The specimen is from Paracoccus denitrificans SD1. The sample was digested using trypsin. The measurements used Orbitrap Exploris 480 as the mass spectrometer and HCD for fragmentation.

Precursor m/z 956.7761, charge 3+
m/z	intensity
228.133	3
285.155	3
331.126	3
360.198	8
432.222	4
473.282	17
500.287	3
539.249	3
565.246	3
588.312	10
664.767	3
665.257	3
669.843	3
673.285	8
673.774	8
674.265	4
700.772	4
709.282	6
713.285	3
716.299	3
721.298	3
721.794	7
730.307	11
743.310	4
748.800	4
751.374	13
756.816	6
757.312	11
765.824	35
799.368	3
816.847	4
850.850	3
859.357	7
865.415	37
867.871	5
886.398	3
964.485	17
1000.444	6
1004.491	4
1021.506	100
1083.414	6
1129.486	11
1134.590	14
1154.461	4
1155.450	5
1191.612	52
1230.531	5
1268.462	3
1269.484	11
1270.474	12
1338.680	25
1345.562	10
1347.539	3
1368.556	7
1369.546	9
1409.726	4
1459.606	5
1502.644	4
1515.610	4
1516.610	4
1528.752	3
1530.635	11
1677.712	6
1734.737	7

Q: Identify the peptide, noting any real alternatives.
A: IANNDRDSNETDNAFGIGVNYDLGGAR
Confidence: 99%

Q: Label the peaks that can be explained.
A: [(228.133, "int(GIG)"), (331.126, "int(SNE)"), (360.198, "y4"), (473.282, "y5"), (565.246, "b10²⁺"), (588.312, "y6"), (664.767, "b12-NH3²⁺"), (669.843, "y13²⁺"), (673.285, "b12²⁺"), (721.298, "b13-H2O²⁺"), (721.794, "b13-NH3²⁺"), (730.307, "b13²⁺"), (751.374, "y7"), (756.816, "b14-H2O²⁺"), (757.312, "b14-NH3²⁺"), (765.824, "b14²⁺"), (799.368, "b7"), (859.357, "b16-NH3²⁺"), (865.415, "y8"), (867.871, "b16²⁺"), (886.398, "b8"), (964.485, "y9"), (1000.444, "b9"), (1021.506, "y10"), (1129.486, "b10"), (1134.590, "y11"), (1191.612, "y12"), (1230.531, "b11"), (1338.680, "y13"), (1345.562, "b12"), (1409.726, "y14"), (1459.606, "b13"), (1502.644, "a14"), (1530.635, "b14"), (1677.712, "b15"), (1734.737, "b16")]

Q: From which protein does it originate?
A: Outer membrane porin (Pden_2763, A1B5Q3), residues 324 to 350.

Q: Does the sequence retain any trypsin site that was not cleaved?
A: 1; cleavage was missed after R6.